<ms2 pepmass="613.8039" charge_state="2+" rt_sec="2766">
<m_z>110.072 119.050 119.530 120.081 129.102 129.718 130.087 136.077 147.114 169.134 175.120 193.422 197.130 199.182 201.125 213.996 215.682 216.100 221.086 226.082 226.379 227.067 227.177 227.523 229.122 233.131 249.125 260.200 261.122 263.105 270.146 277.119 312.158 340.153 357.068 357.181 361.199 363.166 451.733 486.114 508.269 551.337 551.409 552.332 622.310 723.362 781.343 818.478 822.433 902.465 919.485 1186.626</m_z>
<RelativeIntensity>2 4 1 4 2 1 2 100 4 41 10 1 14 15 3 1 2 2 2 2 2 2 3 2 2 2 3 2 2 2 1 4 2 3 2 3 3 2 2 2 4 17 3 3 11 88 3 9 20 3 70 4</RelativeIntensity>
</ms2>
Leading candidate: SGYPVTNFWR
Confidence: secure, 99%
Competing matches: none
Mods: none; Calculated mass: 1225.5880 Da; Error: +4.3 ppm; Matched intensity: 76%; Cleavages seen: 7 of 9; Observed mass: 1225.593 Da
Fragment assignments: 175.12 is y1, 361.20 is y2, 508.27 is y3, 622.31 is y4, 723.36 is y5, 822.43 is y6, 919.49 is y7, 902.47 is y7-NH3, 451.73 is y7-NH3^2, 169.13 is internal-PV-CO, 197.13 is internal-PV, 201.13 is internal-VT, 216.10 is internal-TN, 363.17 is internal-TNF, 120.08 is F immonium, 136.08 is Y immonium

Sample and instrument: The sample comes from Homo sapiens. Method used for fragmentation: HCD.